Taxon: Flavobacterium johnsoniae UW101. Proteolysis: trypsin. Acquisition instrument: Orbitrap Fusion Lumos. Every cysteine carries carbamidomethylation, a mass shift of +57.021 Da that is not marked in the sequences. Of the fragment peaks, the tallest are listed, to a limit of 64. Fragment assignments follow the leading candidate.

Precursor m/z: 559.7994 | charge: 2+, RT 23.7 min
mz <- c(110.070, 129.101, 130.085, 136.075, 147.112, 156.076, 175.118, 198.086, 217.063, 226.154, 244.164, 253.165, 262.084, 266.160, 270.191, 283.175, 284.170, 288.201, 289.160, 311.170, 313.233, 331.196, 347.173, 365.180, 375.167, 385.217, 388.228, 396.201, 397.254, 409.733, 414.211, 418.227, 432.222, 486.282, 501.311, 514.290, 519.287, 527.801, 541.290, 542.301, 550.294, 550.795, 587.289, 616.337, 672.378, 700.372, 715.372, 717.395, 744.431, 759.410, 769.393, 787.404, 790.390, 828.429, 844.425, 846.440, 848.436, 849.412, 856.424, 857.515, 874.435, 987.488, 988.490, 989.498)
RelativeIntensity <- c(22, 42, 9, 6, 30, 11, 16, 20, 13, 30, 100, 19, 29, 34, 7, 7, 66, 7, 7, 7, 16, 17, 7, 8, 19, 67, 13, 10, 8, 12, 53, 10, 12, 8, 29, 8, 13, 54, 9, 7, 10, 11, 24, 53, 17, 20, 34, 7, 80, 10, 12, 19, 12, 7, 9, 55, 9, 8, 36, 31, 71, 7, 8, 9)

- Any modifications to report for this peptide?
  Yes. What should be reported: oxidation on M1.

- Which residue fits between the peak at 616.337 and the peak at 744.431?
  The separation is 128.094, consistent with lysine (K) at residue mass 128.095.

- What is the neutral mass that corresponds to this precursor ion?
  Neutral mass = 2 × (m/z − 1.00728) = 1117.584 Da.

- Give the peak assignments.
  175.118 is y1, 198.086 is b2-64, 262.084 is b2, 289.160 is y2, 311.170 is b3-64, 347.173 is a3, 375.167 is b3, 388.228 is y3, 486.282 is y8^2, 501.311 is y4, 527.801 is precursor-64^2, 550.795 is precursor-18^2, 616.337 is y5, 744.431 is y6, 857.515 is y7

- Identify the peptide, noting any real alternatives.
  - M[+15.9949]NIKDIVNR (near certain)